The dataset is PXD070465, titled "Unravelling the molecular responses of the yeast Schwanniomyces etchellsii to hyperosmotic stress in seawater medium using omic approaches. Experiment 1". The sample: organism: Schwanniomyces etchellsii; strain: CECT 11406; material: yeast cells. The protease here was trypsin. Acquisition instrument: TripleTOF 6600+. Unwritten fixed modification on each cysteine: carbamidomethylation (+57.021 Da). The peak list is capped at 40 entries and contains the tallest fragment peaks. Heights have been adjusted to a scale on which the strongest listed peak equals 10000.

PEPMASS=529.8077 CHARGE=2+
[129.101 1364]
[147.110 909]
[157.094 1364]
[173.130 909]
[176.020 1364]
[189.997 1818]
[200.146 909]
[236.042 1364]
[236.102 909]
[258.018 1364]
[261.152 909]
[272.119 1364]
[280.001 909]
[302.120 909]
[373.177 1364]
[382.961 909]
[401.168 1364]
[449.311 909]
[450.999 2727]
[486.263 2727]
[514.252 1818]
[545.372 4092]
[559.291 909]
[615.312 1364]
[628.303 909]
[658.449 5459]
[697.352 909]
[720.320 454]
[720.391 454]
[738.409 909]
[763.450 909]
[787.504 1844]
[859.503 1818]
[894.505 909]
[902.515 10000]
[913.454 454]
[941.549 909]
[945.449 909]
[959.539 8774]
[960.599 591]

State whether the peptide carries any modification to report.
No, there is none to report.

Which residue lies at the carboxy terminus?
Lysine (K).

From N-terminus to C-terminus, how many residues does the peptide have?
Residue count: 10.

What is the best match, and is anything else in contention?
VGDEITVVVK
P(correct): 0.99

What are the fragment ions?
a2 at 129.101, y1 at 147.110, b2 at 157.094, b3 at 272.119, b4 at 401.168, b5 at 514.252, y5 at 545.372, y6 at 658.449, y7 at 787.504, b9-H2O at 894.505, y8 at 902.515, y9-H2O at 941.549, y9 at 959.539

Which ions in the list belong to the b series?
b2, b3, b4 and b5.

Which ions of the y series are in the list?
y1, y5, y6, y7, y8 and y9.